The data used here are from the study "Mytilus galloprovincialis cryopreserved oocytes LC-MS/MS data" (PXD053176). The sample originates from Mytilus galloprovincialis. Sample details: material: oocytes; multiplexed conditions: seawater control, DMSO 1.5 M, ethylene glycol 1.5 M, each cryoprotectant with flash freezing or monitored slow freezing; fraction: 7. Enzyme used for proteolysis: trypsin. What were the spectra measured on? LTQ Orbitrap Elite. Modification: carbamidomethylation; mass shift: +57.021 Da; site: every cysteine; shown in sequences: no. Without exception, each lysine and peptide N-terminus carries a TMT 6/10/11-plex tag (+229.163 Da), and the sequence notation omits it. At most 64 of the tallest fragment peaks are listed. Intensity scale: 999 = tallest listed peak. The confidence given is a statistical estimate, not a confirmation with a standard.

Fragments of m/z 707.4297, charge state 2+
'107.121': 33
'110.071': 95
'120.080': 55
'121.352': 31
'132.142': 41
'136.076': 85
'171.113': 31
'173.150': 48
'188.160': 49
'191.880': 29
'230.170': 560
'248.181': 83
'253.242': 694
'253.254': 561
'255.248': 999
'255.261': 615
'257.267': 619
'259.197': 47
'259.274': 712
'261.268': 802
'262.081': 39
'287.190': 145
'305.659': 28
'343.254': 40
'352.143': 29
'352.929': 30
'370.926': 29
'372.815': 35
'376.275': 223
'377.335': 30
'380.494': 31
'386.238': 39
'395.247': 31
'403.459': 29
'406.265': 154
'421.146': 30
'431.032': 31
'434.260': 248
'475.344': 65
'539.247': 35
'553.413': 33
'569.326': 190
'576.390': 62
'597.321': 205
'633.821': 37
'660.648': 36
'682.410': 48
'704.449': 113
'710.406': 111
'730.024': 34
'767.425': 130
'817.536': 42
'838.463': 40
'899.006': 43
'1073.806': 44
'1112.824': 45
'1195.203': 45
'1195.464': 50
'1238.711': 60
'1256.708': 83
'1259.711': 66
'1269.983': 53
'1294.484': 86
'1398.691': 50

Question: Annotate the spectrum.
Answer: 376.275 is y1 +K, 475.344 is y2 +V, 576.390 is y3 +T, 704.449 is y5 +GA, 817.536 is y6 +I, 287.190 is b1 +G, 434.260 is b2 +F, 597.321 is b3 +Y, 710.406 is b4 +I, 767.425 is b5 +G, 838.463 is b6 +A, 259.197 is a1, 406.265 is a2, 569.326 is a3, 682.410 is a4, 120.080 is Imm-F, 136.076 is Imm-Y, 230.170 is cleaved tag

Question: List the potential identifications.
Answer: GFYIGATVK (confidence 0.99)

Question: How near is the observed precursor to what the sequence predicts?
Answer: Calculated m/z 707.4289 implies an error of +1.1 ppm.

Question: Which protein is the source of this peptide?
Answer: L-2-hydroxyglutarate dehydrogenase, mitochondrial (MGAL_10B056556, A0A8B6CIF1), residues 378 to 386.

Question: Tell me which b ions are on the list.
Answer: b1, b2, b3, b4, b5 and b6.